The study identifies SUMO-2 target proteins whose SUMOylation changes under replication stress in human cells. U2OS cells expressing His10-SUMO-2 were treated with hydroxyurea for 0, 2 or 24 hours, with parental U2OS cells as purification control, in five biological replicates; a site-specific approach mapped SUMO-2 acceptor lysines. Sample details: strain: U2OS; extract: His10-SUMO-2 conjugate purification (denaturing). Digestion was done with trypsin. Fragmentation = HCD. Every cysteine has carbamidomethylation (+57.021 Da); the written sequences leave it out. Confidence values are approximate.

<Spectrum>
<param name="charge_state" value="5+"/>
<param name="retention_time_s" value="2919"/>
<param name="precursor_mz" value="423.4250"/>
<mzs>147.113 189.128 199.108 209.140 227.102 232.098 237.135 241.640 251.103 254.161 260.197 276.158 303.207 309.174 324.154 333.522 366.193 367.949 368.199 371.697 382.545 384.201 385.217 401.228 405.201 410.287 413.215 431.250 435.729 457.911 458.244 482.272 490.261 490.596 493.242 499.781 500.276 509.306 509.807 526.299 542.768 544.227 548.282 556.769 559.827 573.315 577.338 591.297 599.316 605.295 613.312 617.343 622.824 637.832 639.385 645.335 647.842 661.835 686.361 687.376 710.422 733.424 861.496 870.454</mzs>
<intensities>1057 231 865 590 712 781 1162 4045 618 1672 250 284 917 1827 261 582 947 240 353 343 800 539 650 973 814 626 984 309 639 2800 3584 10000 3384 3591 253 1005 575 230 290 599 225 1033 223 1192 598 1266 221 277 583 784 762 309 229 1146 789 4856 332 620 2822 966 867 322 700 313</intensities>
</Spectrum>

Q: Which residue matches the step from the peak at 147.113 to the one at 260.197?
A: A residue mass of 113.084, that of leucine or isoleucine (L/I), matches the observed gap of 113.084.

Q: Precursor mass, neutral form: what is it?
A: Evaluating 5 × (m/z − 1.00728) gives 2112.089 Da.

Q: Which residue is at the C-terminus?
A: K (lysine).

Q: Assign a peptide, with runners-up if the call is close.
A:
1) PRIDYPPEFHQRPGYLK | 0.99

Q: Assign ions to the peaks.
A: 147.11 = y1; 260.20 = y2; 577.34 = y5; 861.50 = y7; 431.25 = y7^2; 499.78 = y8^2; 333.52 = y8^3; 573.32 = y9^2; 382.55 = y9^3; 637.83 = y10^2; 686.36 = y11^2; 457.91 = y11^3; 490.26 = y12^3; 254.16 = b2; 482.27 = b4; 241.64 = b4^2; 645.34 = b5; 371.70 = b6^2; 237.14 = b2-17; 617.34 = a5; 199.11 = int(PE-28); 227.10 = int(PE); 324.15 = int(PPE); 385.22 = int(RID); 548.28 = int(RIDY); 458.24 = y11^3 13C; 490.60 = y12^3 13C